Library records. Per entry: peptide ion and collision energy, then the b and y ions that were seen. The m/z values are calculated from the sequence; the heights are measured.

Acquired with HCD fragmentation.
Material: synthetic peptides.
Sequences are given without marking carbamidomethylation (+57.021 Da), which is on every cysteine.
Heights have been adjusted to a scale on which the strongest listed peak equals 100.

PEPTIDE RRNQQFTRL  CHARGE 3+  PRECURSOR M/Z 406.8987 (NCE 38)
389.251, 100 y3
536.319, 86 y4
342.188, 63 b5^2
427.252, 52 b3
157.108, 45 b2^2
278.159, 36 b4^2
664.378, 29 y5
466.246, 27 b7^2
555.311, 26 b4
288.203, 23 y2
132.102, 22 y1
415.723, 22 b6^2
313.210, 21 b2
214.130, 17 b3^2
792.436, 10 y6

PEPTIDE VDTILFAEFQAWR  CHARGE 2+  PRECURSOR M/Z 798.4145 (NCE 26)
1054.510, 100 y8
907.442, 70 y7
1167.595, 54 y9
836.405, 35 y6
316.150, 30 b3
429.234, 27 b4
707.362, 25 y5
542.318, 20 b5
361.198, 16 y2
432.235, 16 y3
560.294, 14 y4
175.119, 11 y1
689.387, 9 b6
215.103, 7 b2
760.424, 6 b7
889.467, 5 b8
1280.679, 5 y10
584.301, 3 y9^2
1036.535, 3 b9
1235.631, 3 b11
1381.726, 2 y11
527.759, 1 y8^2
640.843, 1 y10^2
691.367, 1 y11^2
1164.594, 1 b10

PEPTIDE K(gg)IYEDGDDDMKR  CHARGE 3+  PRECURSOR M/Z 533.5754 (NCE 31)
622.248, 100 y10^2
951.384, 32 y8
418.682, 20 y7^2
678.790, 20 y11^2
332.658, 19 y5^2
836.357, 17 y7
664.308, 16 y5
540.717, 15 y9^2
175.119, 14 y1
356.229, 14 b2
549.281, 13 y4
1080.426, 12 y9
519.293, 10 b3
434.254, 9 y3
217.631, 8 y3^2
275.144, 7 y4^2
779.335, 7 y6
648.335, 6 b4
303.214, 5 y2
390.171, 5 y6^2
763.362, 5 b5
935.411, 5 b7
1243.490, 4 y10

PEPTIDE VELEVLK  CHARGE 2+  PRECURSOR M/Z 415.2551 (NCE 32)
229.118, 100 b2
260.197, 100 y2
601.392, 100 y5
342.202, 93 b3
730.435, 67 y6
359.265, 60 y3
147.113, 45 y1
488.308, 31 y4
471.245, 25 b4

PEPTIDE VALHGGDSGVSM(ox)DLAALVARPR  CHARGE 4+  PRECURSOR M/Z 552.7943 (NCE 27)
658.361, 100 y12^2
541.327, 64 y10^2
794.379, 51 b9
439.243, 30 y12^3
893.448, 27 b10
614.845, 26 y11^2
427.272, 25 y8^2
483.814, 20 y9^2
894.457, 14 y18^2
391.753, 6 y7^2
410.233, 5 y11^3
650.326, 5 b7
397.693, 4 b9^2
421.256, 4 b4
490.743, 4 b11^2
642.327, 4 y19^3
707.895, 4 y13^2
737.358, 4 b8
980.480, 4 b11
171.113, 3 b2
175.119, 3 y1
472.266, 3 y13^3
621.775, 3 b13^2
703.701, 3 y21^3
736.406, 3 y14^2
356.235, 2 y6^2
428.273, 2 y3
447.227, 2 b10^2
680.021, 2 y20^3
272.172, 1 y2
369.182, 1 b8^2
499.310, 1 y4
779.922, 1 y15^2
853.537, 1 y8

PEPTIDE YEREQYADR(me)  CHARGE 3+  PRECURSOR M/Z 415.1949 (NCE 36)
189.135, 100 y1
375.199, 65 y3
540.757, 48 y8^2
476.236, 34 y7^2
538.262, 30 y4
304.162, 28 y2
706.315, 14 b5
578.257, 11 b4
449.214, 10 b3
795.363, 10 y6
666.321, 8 y5
293.113, 4 b2

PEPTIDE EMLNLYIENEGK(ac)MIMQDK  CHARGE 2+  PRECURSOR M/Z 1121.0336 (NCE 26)
1364.618, 100 y11
1477.703, 88 y12
521.239, 79 y4
1640.766, 77 y13
1235.576, 68 y10
765.363, 64 y6
992.490, 52 y8
601.301, 39 b5
634.323, 24 y5
262.140, 23 y2
261.090, 21 b2
488.217, 16 b4
1753.850, 16 y14
374.174, 14 b3

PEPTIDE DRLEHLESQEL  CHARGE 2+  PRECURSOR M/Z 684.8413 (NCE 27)
619.294, 100 b10^2
554.773, 34 b9^2
893.448, 28 b7
764.405, 23 b6
447.227, 20 b7^2
651.321, 20 b5
490.743, 13 b8^2
514.262, 12 b4
1108.538, 8 b9
980.480, 7 b8
476.235, 6 y4
627.328, 6 y10^2
261.145, 5 y2
855.421, 5 y7
132.102, 4 y1
382.706, 4 b6^2
326.164, 3 b5^2
389.203, 3 y3
718.362, 3 y6
272.135, 2 b2
385.219, 2 b3